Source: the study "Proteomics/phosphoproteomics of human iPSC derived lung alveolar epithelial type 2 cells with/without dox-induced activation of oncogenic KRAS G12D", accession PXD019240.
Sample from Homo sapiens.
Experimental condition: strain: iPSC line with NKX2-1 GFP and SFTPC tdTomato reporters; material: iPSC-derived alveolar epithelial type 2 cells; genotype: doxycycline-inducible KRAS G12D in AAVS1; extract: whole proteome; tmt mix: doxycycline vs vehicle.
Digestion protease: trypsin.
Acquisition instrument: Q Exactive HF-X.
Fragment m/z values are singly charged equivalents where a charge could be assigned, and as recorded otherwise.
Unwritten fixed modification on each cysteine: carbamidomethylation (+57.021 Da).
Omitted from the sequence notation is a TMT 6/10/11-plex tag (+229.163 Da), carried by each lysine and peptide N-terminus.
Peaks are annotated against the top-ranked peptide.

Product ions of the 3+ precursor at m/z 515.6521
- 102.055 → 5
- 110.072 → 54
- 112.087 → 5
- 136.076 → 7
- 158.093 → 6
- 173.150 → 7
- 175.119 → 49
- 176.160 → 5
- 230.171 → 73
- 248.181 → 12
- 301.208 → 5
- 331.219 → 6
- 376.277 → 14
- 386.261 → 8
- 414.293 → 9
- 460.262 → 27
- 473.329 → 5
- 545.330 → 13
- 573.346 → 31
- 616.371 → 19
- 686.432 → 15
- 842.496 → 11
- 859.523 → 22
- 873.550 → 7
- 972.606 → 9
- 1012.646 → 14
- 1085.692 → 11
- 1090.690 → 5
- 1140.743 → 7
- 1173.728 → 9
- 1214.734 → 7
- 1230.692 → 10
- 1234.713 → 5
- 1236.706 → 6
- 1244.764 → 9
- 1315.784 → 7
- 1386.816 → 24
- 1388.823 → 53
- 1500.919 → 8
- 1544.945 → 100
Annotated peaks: 175.119 y1 +R; 859.523 y5; 972.606 y6 +L; 1085.692 y7 +L; 1214.734 y8 +E; 331.219 b1 +T; 460.262 b2 +E; 573.346 b3 +L; 686.432 b4 +L; 1140.743 b6 +PK; 158.093 y1-17; 842.496 y5-17; 1544.945 precursor; 102.055 immonium E; 112.087 immonium R-17; 230.171 tag ion
Sequences that fit:
1. TELLPKTER (prob. 99%)
Chemical formula: C63[13C]8H123N15[15N]2O20
Theoretical neutral mass: 1543.9339 Da
Precursor error: +0.3 ppm
Backbone bonds with an ion: 6 of 8
Neutral mass: 1543.934 Da
Order not fixed by the main ion series: P5-K6, T7-E8